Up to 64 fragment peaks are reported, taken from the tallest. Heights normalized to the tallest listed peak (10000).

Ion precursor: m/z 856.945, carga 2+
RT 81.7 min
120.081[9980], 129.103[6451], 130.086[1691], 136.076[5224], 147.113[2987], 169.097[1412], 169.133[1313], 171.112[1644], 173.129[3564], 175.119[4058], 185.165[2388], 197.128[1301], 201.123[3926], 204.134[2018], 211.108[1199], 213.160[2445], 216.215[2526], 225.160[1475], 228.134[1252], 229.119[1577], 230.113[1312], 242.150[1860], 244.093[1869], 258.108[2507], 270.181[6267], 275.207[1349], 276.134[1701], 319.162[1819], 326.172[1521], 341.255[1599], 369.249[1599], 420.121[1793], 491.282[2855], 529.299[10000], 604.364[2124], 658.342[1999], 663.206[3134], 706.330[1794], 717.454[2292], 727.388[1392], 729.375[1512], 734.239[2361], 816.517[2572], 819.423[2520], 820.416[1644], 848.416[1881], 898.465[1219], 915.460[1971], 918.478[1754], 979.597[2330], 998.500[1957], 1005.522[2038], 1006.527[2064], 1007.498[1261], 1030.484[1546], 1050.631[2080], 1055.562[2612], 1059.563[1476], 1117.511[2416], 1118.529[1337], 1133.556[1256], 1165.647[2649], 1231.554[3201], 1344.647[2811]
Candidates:
* VGIVLNSDWAEPLDGK - high
Modifications: none
Calculated mass: 1711.8781 Da
Explained intensity: 34%
Cleavages seen: 12 of 15
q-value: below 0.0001
Measured neutral mass: 1711.875 Da
Peak assignments:
120.081[9980] = ?, 129.103[6451] = a2, 130.086[1691] = y1-NH3, 136.076[5224] = ?, 147.113[2987] = y1, 169.097[1412] = ?, 169.133[1313] = ?, 171.112[1644] = ?, 173.129[3564] = ?, 175.119[4058] = ?, 185.165[2388] = ?, 197.128[1301] = ?, 201.123[3926] = ?, 204.134[2018] = y2, 211.108[1199] = ?, 213.160[2445] = ?, 216.215[2526] = ?, 225.160[1475] = ?, 228.134[1252] = ?, 229.119[1577] = ?, 230.113[1312] = ?, 242.150[1860] = ?, 244.093[1869] = ?, 258.108[2507] = ?, 270.181[6267] = b3, 275.207[1349] = ?, 276.134[1701] = ?, 319.162[1819] = y3, 326.172[1521] = int(PLD), 341.255[1599] = a4, 369.249[1599] = b4, 420.121[1793] = ?, 491.282[2855] = ?, 529.299[10000] = y5, 604.364[2124] = ?, 658.342[1999] = y6, 663.206[3134] = ?, 706.330[1794] = ?, 717.454[2292] = ?, 727.388[1392] = ?, 729.375[1512] = y7, 734.239[2361] = ?, 816.517[2572] = ?, 819.423[2520] = ?, 820.416[1644] = ?, 848.416[1881] = ?, 898.465[1219] = ?, 915.460[1971] = y8, 918.478[1754] = ?, 979.597[2330] = ?, 998.500[1957] = ?, 1005.522[2038] = ?, 1006.527[2064] = ?, 1007.498[1261] = ?, 1030.484[1546] = y9, 1050.631[2080] = ?, 1055.562[2612] = b10, 1059.563[1476] = ?, 1117.511[2416] = y10, 1118.529[1337] = ?, 1133.556[1256] = ?, 1165.647[2649] = ?, 1231.554[3201] = y11, 1344.647[2811] = y12

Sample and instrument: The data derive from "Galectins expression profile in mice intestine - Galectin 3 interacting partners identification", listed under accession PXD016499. Material from Mus musculus was analysed. Digestion was done with trypsin. Precursors were fragmented using HCD.